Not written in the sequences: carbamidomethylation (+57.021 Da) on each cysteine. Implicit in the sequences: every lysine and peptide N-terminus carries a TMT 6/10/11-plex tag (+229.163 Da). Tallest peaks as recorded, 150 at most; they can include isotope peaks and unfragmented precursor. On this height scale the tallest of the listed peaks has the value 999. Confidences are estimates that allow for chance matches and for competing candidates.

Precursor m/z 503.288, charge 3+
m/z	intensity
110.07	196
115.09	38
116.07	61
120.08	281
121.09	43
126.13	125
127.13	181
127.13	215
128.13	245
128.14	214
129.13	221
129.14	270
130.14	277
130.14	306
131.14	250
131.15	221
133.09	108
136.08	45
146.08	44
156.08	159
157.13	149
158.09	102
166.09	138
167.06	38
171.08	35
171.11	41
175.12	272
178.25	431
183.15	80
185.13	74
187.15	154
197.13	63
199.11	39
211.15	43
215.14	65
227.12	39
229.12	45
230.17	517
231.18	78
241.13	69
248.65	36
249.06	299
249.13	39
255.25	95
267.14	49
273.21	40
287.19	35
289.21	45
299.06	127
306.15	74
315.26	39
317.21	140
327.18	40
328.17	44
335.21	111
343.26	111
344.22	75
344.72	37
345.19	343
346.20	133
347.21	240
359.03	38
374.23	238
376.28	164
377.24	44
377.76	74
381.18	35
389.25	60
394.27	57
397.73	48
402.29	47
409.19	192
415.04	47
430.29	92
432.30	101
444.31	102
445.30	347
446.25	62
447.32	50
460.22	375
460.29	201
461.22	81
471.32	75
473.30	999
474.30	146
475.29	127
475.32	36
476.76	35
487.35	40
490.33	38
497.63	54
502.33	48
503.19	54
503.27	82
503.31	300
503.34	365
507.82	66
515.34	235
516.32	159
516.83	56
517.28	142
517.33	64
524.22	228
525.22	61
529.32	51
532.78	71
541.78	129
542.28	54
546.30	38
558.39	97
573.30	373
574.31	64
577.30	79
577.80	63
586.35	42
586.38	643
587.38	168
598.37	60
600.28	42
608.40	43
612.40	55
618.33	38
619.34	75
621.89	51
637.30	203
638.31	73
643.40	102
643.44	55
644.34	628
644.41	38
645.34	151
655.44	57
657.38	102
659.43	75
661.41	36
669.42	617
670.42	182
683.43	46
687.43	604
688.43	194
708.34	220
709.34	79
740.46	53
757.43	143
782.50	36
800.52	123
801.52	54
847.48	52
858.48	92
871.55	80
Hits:
1. SGVLTLALDSM(+15.99)R	99%
Mods: oxidation on M11 | Share of listed intensity explained: 57% | Bonds covered: 10 of 11 | Protein: Cobalamin B12-binding domain protein (Dhaf_0720, B8FVZ8) | Protein positions: 147-158
Identified fragments: reporter ion 126.13 | reporter ion 127.13 | reporter ion 127.13 | reporter ion 128.13 | reporter ion 128.14 | reporter ion 129.13 | reporter ion 129.14 | reporter ion 130.14 | reporter ion 130.14 | reporter ion 131.14 | reporter ion 131.15 | y1-NH3 158.09 | y1 175.12 | cleaved tag 230.17 | cleaved tag+i 231.18 | a1 289.21 | b1 317.21 | y3-CH4SO 345.19 | b2 374.23 | y3 409.19 | a3 445.30 | y4-CH4SO 460.22 | y4-CH4SO+i 461.22 | b3 473.30 | b3+i 474.30 | y4 524.22 | y4+i 525.22 | a4 558.39 | y5-CH4SO 573.30 | y5-CH4SO+i 574.31 | b4 586.38 | b4+i 587.38 | y5 637.30 | y5+i 638.31 | y6-CH4SO 644.34 | y6-CH4SO+i 645.34 | a5 659.43 | b5-H2O 669.42 | b5-H2O+i 670.42 | b5 687.43 | b5+i 688.43 | y6 708.34 | y6+i 709.34 | y7-CH4SO 757.43 | b6-H2O 782.50 | b6 800.52 | b6+i 801.52 | y8-CH4SO 858.48 | b7 871.55

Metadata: The material is from Desulfitobacterium hafniense DCB-2. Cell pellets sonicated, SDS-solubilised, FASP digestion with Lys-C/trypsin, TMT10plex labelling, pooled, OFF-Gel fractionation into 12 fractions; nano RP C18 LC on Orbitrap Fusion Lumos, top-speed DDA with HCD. Experimental condition: strain: DCB-2; material: cells; extract: OFF-Gel peptide fraction; fraction: 05. Digestion: trypsin. Fragmentation by HCD; spectra measured on Orbitrap Fusion Lumos.